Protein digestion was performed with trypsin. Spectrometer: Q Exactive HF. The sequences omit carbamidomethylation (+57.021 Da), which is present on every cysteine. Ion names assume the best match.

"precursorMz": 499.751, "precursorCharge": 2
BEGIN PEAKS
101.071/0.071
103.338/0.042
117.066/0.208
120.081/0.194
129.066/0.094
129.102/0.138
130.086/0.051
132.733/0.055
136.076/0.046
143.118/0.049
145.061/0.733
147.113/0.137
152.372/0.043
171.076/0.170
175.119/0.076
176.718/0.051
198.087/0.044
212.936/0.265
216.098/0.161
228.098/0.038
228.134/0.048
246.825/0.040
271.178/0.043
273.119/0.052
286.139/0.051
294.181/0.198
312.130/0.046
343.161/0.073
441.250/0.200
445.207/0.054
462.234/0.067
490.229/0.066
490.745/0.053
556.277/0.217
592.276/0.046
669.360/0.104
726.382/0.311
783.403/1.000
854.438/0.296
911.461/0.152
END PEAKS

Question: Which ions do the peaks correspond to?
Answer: 783.403 is y7, 145.061 is b2, 726.382 is y6, 854.438 is y8, 556.277 is y4, 117.066 is a2, 441.250 is y3, 294.181 is y2, 120.081 is immonium F, 216.098 is b3, 911.461 is y9, 129.102 is y1-18, 147.113 is y1, 669.360 is y5, 129.066 is internal-GA, 343.161 is internal-GGID, 101.071 is internal-GA-28, 490.745 is parent-18^2, 273.119 is b4, 130.086 is y1-17, 286.139 is internal-GID, 228.134 is internal-GGI, 312.130 is b5-18, 198.087 is b3-18

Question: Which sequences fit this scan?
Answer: SGAGGIDFFK 0.99

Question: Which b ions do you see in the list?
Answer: b2, b3 and b4.